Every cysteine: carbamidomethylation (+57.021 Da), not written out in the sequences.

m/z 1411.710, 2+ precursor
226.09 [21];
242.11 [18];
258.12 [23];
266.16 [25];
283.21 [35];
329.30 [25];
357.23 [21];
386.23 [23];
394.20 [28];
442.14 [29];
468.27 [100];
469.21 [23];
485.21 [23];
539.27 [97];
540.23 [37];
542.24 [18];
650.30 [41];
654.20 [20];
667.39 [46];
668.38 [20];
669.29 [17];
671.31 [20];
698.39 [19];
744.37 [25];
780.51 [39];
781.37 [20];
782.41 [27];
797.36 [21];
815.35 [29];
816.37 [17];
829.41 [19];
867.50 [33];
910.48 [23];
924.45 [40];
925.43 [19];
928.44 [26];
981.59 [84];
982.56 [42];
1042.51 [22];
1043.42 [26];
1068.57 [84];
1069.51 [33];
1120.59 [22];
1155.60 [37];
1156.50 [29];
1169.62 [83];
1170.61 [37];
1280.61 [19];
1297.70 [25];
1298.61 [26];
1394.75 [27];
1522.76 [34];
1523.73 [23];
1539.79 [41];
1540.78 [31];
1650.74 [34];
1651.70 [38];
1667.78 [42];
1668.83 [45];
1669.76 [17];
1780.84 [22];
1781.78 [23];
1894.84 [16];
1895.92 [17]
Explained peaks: y2 +QK(+8.01) (283.21) | y4 +GQ (468.27) | y5 +A (539.27) | y6 +Q (667.39) | y7 +L (780.51) | y8 +S (867.50) | y9 +G (924.45) | y10 +G (981.59) | y11 +S (1068.57) | y12 +T (1169.62) | y13 +Q (1297.70) | y15 +QN (1539.79) | y16 +Q (1667.78) | y17 +I (1780.84) | y18 +N (1894.84) | b4 (357.23) | b5 +Q (485.21) | b6 +G (542.24) | b8 +SD (744.37) | b9 +A (815.35) | b10 +L (928.44) | b11 +N (1042.51) | b12 +I (1155.60) | y2-NH3 (266.16) | y3-NH3 (394.20) | y13-NH3 (1280.61) | y15-NH3 (1522.76) | b3-H2O (226.09) | b9-H2O (797.36) | b10-H2O (910.48) | b14-NH3 (1394.75) | a4 (329.30) | y4 M+1 (469.21) | y5 M+1 (540.23) | y6 M+1 (668.38) | y7 M+1 (781.37) | b9 M+1 (816.37) | y9 M+1 (925.43) | y10 M+1 (982.56) | y11 M+1 (1069.51) | b12 M+1 (1156.50) | y12 M+1 (1170.61) | y13 M+1 (1298.61) | y15-NH3 M+1 (1523.73) | y15 M+1 (1540.78) | y16 M+1 (1668.83) | y17 M+1 (1781.78) | y18 M+1 (1895.92)
Interpretation: VSGLQGSDALNIQQNQTSGGSLQAGQQK(+8.01), confident, 99%
PTMs: a heavy SILAC label on K28
Intensity explained: 81%
Cleavages seen: 20 of 27
Organism: Homo sapiens
Precursor neutral mass: 2821.405 Da
Stretches of unproven order: V1-L4, S7-D8, Q14-N15, G25-Q26, Q27-K28

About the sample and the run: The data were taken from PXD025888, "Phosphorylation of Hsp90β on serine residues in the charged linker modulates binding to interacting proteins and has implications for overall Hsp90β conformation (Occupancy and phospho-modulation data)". The sample was taken from Homo sapiens. Instrument | Orbitrap Fusion. Fragment tolerance: 0.5 m/z.